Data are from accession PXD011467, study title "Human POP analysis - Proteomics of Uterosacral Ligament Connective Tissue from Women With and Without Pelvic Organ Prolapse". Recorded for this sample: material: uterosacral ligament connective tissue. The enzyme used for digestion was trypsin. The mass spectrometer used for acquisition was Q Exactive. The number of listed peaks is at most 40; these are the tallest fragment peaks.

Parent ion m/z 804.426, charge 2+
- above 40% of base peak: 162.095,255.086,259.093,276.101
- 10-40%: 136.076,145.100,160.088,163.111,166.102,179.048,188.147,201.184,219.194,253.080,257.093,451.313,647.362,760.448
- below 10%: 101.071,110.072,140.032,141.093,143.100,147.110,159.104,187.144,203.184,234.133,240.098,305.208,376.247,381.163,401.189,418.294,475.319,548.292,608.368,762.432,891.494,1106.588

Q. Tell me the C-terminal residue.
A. The residue is cysteine (C).

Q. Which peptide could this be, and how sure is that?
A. (+304.21)-ENVIMSQILPC(+57.02)
Assignment confidence: near certain, 99%

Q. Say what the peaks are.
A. y2+ (276.101) | y1+ (179.048) | b3+ (647.362) | b4+ (760.448) | b5+ (891.494) | b7+ (1106.588) | b2+ (548.292) | imm Q (101.071)

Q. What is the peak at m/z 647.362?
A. Peak m/z 647.362 -> b3+: the first 3 residues (ENV), charge 1+.

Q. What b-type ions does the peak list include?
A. b2, b3, b4, b5 and b7.